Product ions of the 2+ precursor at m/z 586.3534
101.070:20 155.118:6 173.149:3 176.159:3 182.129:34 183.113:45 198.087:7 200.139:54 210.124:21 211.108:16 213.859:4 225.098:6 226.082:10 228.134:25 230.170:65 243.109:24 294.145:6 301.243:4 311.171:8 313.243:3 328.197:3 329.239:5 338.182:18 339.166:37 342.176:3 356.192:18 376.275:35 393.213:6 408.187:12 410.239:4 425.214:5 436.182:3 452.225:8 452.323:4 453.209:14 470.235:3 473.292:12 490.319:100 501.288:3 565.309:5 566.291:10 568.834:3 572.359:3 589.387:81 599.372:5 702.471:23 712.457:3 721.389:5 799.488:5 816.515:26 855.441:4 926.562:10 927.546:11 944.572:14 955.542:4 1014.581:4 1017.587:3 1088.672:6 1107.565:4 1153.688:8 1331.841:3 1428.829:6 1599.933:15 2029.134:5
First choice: QVQNLVNK(tmt) (prob. 99%)
Elemental formula: C48[13C]4H91N14[15N]O15; Monoisotopic mass: 1170.6924 Da; Precursor mass error: -0.1 ppm; Share of listed intensity explained: 71%; Bond coverage: 6 of 7; From protein: Desmoplakin (DSP, P15924); Location: 434-441; Organism: Homo sapiens; Order taken from the database: Q1-V2
Matched peaks: 101.070: a1, 200.139: a2, 210.124: b2-H2O, 211.108: b2-NH3, 228.134: b2, 230.170: cleaved tag, 243.109: internal QN, 328.197: a3, 338.182: b3-H2O, 339.166: b3-NH3, 342.176: internal VQN, 356.192: b3, 376.275: y1, 452.225: b4-H2O, 453.209: b4-NH3, 470.235: b4, 473.292: y2-NH3, 490.319: y2, 565.309: b5-H2O, 566.291: b5-NH3, 572.359: y3-NH3, 589.387: y3, 702.471: y4, 799.488: y5-NH3, 816.515: y5, 927.546: y6-NH3, 944.572: y6

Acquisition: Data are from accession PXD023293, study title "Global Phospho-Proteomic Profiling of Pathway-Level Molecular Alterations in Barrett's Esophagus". Source organism: Homo sapiens. Recorded for this sample: material: esophageal biopsy; multiplexed: Barrett's esophagus, paired adjacent normal and non-Barrett's control biopsies. Digestion: trypsin. Measurements were performed with Q Exactive HF-X as the instrument. These are deconvoluted peaks, so an ion of higher charge, the precursor included, can appear at its 1+ m/z.